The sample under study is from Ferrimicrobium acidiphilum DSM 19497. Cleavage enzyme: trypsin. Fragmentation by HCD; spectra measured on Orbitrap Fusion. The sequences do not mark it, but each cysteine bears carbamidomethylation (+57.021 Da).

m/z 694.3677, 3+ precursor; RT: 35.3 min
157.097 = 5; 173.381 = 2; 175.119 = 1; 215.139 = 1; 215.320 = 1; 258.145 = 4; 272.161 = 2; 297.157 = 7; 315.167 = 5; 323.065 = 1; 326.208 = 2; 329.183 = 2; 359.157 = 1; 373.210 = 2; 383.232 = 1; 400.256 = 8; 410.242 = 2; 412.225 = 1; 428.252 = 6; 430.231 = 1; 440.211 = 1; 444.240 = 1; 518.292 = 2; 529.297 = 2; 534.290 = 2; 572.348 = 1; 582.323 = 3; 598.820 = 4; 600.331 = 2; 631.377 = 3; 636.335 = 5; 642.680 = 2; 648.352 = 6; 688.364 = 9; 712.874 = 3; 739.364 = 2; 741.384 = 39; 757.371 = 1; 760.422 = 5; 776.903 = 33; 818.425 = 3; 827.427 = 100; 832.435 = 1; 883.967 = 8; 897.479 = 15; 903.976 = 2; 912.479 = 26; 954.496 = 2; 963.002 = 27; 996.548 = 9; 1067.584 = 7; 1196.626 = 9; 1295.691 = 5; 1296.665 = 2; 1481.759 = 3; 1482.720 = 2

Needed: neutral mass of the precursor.
Evaluating 3 × (m/z − 1.00728) gives 2080.081 Da.

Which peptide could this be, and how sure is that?
GVTGITAGEVEAVHEITLER (prob. 0.99)

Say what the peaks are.
157.10: b_2, 175.12: y_1, 215.14: internal IT, 258.15: b_3, 272.16: internal TGI, 297.16: b_4-H2O, 315.17: b_4, 359.16: internal TAGE, 373.21: internal TGIT, 400.26: a_5, 410.24: b_5-H2O, 428.25: b_5, 518.29: y_4, 529.30: b_6, 582.32: b_7-H2O, 598.82: y_10^2+, 600.33: b_7, 631.38: y_5, 648.35: y_11^2+, 688.36: p-H2O^3+, 712.87: y_12^2+, 741.38: y_13^2+, 760.42: y_6, 776.90: y_14^2+, 818.43: y_15-H2O^2+, 827.43: y_15^2+, 883.97: y_16^2+, 897.48: y_7, 912.48: y_17^2+, 954.50: y_18-NH3^2+, 963.00: y_18^2+, 996.55: y_8, 1067.58: y_9, 1196.63: y_10, 1295.69: y_11, 1481.76: y_13

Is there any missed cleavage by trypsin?
Zero missed sites.

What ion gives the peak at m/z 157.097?
m/z 157.097 is b_2: the first 2 residues (GV), charge 1+.

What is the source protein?
LarA-like N-terminal domain-containing protein (FEAC_14380, A0A0D8FUL5), residues 315 to 334.